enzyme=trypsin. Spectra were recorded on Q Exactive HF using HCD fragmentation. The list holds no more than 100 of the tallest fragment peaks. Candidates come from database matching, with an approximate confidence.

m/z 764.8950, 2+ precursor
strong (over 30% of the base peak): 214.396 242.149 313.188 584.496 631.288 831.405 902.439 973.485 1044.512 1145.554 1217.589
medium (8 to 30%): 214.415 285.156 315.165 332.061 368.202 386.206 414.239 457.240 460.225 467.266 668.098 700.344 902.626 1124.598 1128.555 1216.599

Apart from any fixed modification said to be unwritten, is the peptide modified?
Yes, the peptide has lactylation on K10.

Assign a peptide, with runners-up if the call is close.
AAVAATAAAK(lac)GNGGGGGR (90%)

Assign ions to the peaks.
460.225	y6
631.288	y8
831.405	y9
902.439	y10
973.485	y11
1044.512	y12
1145.554	y13
1216.599	y14
242.149	b3
313.188	b4
315.165	AATA internal

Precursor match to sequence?
Calculated m/z 764.8950 implies an error of +0.1 ppm.